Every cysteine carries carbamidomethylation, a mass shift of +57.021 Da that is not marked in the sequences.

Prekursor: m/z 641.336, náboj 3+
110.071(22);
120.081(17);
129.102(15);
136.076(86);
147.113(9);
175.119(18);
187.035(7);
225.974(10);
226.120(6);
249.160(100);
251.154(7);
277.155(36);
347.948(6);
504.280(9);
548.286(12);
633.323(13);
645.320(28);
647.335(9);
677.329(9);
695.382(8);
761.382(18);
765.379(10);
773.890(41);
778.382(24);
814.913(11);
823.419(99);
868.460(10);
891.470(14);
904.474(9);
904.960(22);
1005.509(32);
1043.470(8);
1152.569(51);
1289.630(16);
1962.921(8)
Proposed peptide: LYVGSLHFNITEEMLR, 99%
Formula: C87H136N22O25S
Cleavages seen: 11 of 15
Neutral mass: 1920.986 Da
Assigned peaks: imm. H (110.071) | imm. F (120.081) | imm. Y (136.076) | y1 (175.119) | a2 (249.160) | b2 (277.155) | y4 (548.286) | y10(2+) (645.320) | y5 (677.329) | y13-17(2+) (765.379) | y13(2+) (773.890) | y6 (778.382) | y14-17(2+) (814.913) | y14(2+) (823.419) | y7 (891.470) | y15(2+) (904.960) | y8 (1005.509) | y9 (1152.569) | y10 (1289.630)

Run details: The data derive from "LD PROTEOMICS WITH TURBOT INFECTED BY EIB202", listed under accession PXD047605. The biological material was derived from Scophthalmus maximus. Sample details: material: liver lipid droplets; time: 48 hours post-injection; treatment: PBS injection (control). Proteins were subjected to digestion with trypsin. Fragmentation was carried out by HCD, with Q Exactive HF as the instrument.